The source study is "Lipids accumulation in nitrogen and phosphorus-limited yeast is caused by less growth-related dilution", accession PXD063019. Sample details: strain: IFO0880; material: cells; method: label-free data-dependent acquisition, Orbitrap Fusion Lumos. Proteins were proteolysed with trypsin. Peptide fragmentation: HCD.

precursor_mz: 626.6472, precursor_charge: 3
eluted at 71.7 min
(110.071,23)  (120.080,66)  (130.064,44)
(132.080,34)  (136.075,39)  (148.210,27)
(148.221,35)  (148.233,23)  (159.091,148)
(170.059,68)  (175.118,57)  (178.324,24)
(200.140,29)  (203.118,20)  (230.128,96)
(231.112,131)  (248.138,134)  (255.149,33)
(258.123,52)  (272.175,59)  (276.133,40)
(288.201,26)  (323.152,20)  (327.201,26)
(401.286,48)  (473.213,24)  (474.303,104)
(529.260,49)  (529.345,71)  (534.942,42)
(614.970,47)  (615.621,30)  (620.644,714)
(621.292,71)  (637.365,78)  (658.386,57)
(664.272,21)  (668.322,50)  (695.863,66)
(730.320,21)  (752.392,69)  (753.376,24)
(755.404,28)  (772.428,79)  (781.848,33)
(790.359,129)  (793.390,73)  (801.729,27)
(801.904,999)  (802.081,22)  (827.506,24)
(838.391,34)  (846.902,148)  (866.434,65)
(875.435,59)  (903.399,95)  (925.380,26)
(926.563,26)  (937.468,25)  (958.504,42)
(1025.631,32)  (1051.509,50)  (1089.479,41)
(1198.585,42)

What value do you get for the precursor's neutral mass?
The calculation (m/z − 1.00728) × 3 returns 1876.920 Da.

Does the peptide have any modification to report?
No modifications to list.

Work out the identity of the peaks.
175.118: y(1) +R
288.201: y(2) +L
401.286: y(3) +L
529.345: y(4) +Q
658.386: y(5) +E
772.428: y(6) +N
958.504: y(7) +W
695.863: y(10)++ +RFE
753.376: y(11)++ +D
801.904: y(12)++ +P
875.435: y(13)++ +F
276.133: b(2) +QF
755.404: y(6)-NH3
793.390: y(12)-NH3++
866.434: y(13)-H2O++
258.123: b(2)-H2O
903.399: b(7)-NH3
1089.479: b(8)-NH3
730.320: b(11)-H2O++
248.138: a(2)
620.644: prec-H2O+++
120.080: immonium F
159.091: immonium W

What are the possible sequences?
QFPDRFEWNEQLLR - 99%
Likely co-fragmented peptide: WLDEHFNANDYSIVR/3 at m/z 626.96, with y(4) 474.303, y(5) 637.365, y(6) 752.392, y(8) 937.468, y(9) 1051.509, y(10) 1198.585